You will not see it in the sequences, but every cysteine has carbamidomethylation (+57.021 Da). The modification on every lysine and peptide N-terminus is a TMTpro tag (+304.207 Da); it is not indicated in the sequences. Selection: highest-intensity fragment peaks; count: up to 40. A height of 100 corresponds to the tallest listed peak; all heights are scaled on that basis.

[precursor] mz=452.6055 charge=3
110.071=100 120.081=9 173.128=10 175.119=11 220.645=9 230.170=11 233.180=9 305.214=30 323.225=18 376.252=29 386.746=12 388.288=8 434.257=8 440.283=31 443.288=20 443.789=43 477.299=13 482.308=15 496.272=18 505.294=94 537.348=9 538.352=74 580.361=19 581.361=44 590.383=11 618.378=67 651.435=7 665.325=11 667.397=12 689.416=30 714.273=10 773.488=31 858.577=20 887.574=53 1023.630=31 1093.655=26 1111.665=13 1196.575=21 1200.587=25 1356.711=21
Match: AELAESK
Confidence: 75%
Could also be: AEIAESK, probability 20%
Mass alone cannot separate the I and L versions.
Neutral mass: 1354.795 Da
Fragment annotation (best match): {"538.352": "y2", "667.397": "y3", "376.252": "b1", "505.294": "b2", "618.378": "b3", "689.416": "b4", "477.299": "a2", "590.383": "a3", "305.214": "tag ion"}

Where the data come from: Taxon: Rattus norvegicus. Sample details: material: hippocampus; time: aged (70 weeks old at start); tmt mix: ethanol gavage and water gavage rats; fraction: 21. Enzymatic digestion was performed using trypsin. Measured on Q Exactive HF.